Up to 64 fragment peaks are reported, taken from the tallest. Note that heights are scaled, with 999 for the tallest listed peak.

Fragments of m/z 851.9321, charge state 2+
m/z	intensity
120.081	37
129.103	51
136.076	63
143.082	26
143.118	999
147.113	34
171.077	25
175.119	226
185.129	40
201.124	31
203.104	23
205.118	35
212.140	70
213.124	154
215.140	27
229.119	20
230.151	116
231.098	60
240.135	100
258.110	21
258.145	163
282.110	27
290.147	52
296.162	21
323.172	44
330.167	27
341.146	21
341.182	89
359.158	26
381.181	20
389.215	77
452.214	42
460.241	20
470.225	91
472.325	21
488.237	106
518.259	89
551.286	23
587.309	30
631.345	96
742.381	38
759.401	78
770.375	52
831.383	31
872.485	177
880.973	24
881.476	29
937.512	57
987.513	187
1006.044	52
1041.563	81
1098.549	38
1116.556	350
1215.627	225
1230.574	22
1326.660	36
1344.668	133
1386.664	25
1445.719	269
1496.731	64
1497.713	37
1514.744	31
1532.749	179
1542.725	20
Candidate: [Carbamidomethyl]-LSTEVEDLQLEVDR [80%] / other [20%]
Peaks accounted for:
143.12  a1
175.12  y1
201.12  internal EV-CO
203.10  internal TE-CO
229.12  internal EV
230.15  a2
231.10  internal TE
240.14  b2-H2O
258.15  b2
290.15  y2
330.17  internal TEV
341.18  b3-H2O
389.22  y3
460.24  a4
470.23  b4-H2O
488.24  b4
518.26  y4
587.31  b5
631.35  y5
742.38  y6-NH3
759.40  y6
831.38  b7
872.49  y7
987.51  y8
1098.55  y9-H2O
1116.56  y9
1215.63  y10
1326.66  y11-H2O
1344.67  y11
1445.72  y12
1514.74  y13-H2O
1532.75  y13

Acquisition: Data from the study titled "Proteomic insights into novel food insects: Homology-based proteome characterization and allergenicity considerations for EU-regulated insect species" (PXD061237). Sample details: material: dried whole insect powder. Proteins were proteolysed with trypsin. Instrument = Q Exactive HF.